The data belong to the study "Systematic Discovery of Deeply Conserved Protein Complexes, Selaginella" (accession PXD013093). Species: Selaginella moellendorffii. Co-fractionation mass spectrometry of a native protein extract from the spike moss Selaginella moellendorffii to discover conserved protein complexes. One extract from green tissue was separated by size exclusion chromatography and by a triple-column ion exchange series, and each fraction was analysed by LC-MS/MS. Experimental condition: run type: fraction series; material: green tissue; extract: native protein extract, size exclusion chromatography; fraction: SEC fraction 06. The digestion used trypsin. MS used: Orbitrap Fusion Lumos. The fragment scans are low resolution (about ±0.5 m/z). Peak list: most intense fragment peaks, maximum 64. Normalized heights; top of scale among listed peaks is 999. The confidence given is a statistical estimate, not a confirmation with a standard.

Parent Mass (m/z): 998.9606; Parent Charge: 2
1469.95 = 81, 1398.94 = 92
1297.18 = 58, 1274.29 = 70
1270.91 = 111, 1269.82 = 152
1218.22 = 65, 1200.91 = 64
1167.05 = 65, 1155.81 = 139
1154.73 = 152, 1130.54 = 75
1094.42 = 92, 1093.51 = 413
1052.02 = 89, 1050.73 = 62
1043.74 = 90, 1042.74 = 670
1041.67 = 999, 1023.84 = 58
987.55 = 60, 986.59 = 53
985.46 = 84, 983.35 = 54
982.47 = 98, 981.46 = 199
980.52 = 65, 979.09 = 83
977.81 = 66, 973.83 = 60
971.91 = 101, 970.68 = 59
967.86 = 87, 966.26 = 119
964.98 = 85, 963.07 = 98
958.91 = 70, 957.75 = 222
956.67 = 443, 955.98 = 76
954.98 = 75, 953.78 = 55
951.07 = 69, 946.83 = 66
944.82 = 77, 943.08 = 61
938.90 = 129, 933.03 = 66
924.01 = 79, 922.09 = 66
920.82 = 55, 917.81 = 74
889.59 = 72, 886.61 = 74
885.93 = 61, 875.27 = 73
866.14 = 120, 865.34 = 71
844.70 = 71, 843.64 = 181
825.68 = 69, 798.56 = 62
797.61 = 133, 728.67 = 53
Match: IIEGDAEDLPFGTDYADR
P(correct): 90%
Modified residues: none; Chemical formula: C87H129N21O33; Monoisotopic mass: 1995.9062 Da; Explained intensity: 48%; Bonds covered: 6 of 17; Protein match: MPBQ/MBSQ family SAM-binding methyltransferase profile domain-containing protein (SELMODRAFT_130062, D8T1L3); Position in protein: 123-140; Precursor neutral mass: 1995.907 Da
Assigned peaks: 728.67 -> b7; 797.61 -> y7; 798.56 -> y7 isotope; 825.68 -> b8-H2O; 843.64 -> b8; 844.70 -> b8 isotope; 956.67 -> b9; 957.75 -> b9 isotope; 1041.67 -> y9; 1042.74 -> y9 isotope; 1154.73 -> y10; 1155.81 -> y10 isotope; 1200.91 -> b11; 1269.82 -> y11; 1270.91 -> y11 isotope; 1398.94 -> y12; 1469.95 -> y13